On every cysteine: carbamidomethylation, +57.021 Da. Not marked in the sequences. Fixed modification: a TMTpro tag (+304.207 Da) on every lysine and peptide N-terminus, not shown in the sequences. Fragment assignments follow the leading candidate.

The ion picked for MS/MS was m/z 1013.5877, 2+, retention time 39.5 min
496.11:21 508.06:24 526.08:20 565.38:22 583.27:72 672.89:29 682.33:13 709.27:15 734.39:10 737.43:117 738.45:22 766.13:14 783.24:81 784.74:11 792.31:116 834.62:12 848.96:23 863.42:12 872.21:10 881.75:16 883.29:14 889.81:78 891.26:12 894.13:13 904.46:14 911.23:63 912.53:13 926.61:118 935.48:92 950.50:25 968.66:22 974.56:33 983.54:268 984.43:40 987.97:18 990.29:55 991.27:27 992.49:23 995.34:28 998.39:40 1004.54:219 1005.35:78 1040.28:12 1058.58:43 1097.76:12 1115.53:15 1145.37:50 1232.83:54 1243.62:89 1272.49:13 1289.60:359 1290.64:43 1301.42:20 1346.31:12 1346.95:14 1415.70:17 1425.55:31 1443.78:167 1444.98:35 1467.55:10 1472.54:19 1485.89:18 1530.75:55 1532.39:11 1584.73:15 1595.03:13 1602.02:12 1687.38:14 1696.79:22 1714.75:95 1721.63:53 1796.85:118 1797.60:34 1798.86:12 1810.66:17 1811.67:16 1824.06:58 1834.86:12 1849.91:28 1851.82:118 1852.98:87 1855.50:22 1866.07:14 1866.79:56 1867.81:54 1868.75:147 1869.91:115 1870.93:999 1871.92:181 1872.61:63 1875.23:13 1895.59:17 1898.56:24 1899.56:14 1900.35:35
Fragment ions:
mz,ion
496.11,y4
583.27,y5
783.24,y7
1058.58,y9
1145.37,y10
1289.60,y12
737.43,b1
1243.62,b6
1443.78,b8
1530.75,b9
1714.75,b11
1851.82,b12
926.61,b12^2
950.50,b4-18
792.31,b10-18^2
1696.79,b11-18
1824.06,a12
1004.54,prec-18^2
738.45,b1 13C
1290.64,y12 13C
1852.98,b12 13C
Match: KGSSFQTVSALHR (prob. 0.99)
Modified residues: only the fixed ones
Molecular formula: C77[13C]14H150N22[15N]4O25
Calculated monoisotopic mass: 2025.1617 Da
Error: -0.4 ppm
Explained intensity: 36%
Backbone bonds with an ion: 8 of 12
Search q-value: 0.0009

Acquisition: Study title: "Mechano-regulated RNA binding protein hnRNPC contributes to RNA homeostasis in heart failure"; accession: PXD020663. Species of origin: Homo sapiens. Protein cleavage by trypsin. The instrument in this experiment was Orbitrap Fusion Lumos; ions were fragmented by CID. MS2 resolution: low (0.5 m/z tolerance).